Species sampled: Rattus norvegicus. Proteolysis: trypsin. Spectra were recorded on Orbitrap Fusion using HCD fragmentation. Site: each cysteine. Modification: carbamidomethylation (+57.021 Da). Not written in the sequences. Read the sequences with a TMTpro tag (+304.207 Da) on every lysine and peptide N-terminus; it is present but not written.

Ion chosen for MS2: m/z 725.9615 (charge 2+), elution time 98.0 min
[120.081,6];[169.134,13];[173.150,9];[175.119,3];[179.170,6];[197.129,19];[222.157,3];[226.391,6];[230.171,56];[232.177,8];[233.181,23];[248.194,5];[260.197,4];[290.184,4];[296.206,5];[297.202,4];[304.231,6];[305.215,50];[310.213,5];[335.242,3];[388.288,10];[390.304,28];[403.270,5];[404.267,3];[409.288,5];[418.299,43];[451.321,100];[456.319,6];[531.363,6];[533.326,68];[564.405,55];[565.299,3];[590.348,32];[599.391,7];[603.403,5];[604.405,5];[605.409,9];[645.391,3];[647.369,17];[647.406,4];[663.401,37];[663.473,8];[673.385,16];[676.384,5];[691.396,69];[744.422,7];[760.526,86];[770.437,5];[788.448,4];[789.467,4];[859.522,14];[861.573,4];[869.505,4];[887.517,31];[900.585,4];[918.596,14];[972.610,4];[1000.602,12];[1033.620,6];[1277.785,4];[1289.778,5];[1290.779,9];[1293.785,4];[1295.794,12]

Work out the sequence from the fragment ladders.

The precursor sits at m/z 725.9615 with charge 2+, so the neutral mass is 1449.908 Da.

The y ions, taken from the C-terminus, build up from water plus a proton (19.018):
y1 451.321: +432.303 = K(+304.21)
y2 564.405: +113.084 = L/I
y3 663.473: +99.068 = V
y4 760.526: +97.053 = P
y5 861.573: +101.047 = T
y6 918.596: +57.023 = G
y7 1033.620: +115.024 = D
Whole peptide (MH+) minus the last y ion: 417.30 = L/I with the terminal +304.21

b series | from N-terminus | start H+ (1.007):
b1 418.299: +417.292 = L/I with the terminal +304.21
b2 533.326: +115.027 = D
b3 590.348: +57.022 = G
b4 691.396: +101.048 = T
b5 788.448: +97.052 = P
b6 887.517: +99.069 = V
b7 1000.602: +113.085 = L/I
The gap from the last b ion to the whole peptide (MH+, less water) is 432.30, which corresponds to K(+304.21)

Record: peptide LDGTPVIK, matched; mass 1449.905 Da, calculated. Note that the steps do not separate L from I.

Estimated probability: 99%
Fragment matches:
| m/z | ion |
|---|---|
| 451.321 | y1 |
| 564.405 | y2 |
| 663.473 | y3 |
| 760.526 | y4 |
| 861.573 | y5 |
| 918.596 | y6 |
| 1033.620 | y7 |
| 418.299 | b1 |
| 533.326 | b2 |
| 590.348 | b3 |
| 691.396 | b4 |
| 788.448 | b5 |
| 887.517 | b6 |
| 1000.602 | b7 |
| 900.585 | y6-H2O |
| 673.385 | b4-H2O |
| 770.437 | b5-H2O |
| 869.505 | b6-H2O |
| 390.304 | a1 |
| 663.401 | a4 |
| 859.522 | a6 |
| 972.610 | a7 |
| 169.134 | internal PV-CO |
| 197.129 | internal PV |
| 310.213 | internal PVI |
| 305.215 | tag ion |